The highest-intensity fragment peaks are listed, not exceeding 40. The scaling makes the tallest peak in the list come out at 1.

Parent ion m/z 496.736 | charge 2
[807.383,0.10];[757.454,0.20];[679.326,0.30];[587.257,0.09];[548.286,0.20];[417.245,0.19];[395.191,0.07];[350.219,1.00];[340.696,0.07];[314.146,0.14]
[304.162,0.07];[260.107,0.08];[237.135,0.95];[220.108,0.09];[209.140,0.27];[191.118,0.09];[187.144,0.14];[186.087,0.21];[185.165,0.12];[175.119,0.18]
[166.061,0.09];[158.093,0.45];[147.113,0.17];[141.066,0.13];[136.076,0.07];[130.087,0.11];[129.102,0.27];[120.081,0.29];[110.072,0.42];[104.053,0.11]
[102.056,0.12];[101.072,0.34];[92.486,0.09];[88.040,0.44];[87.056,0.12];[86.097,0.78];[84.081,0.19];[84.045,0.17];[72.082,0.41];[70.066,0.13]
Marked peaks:
imm. E-H2O: 84.045
imm. L/I: 86.097
a1: 87.056
imm. Q: 101.072
imm. E: 102.056
imm. M: 104.053
a2: 158.093
y1: 175.119
b2: 186.087
y2: 304.162
b3: 314.146
y6-H2O 2+: 395.191
y3: 417.245
y4: 548.286
y5: 679.326
y6: 807.383
Proposed sequence: NAQMMIER (firm, 99%)
PTMs: none
Calculated mass: 991.4579 Da
Taxon: Dicentrarchus labrax
Observed mass: 991.457 Da
Residues whose order the peaks leave open: N1-A2

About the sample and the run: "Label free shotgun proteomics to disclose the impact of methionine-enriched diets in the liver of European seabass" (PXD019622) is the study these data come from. Species: Dicentrarchus labrax. Sample details: material: liver; time: 85 days of feeding. Cleaved with trypsin. Instrument for these spectra: Q Exactive.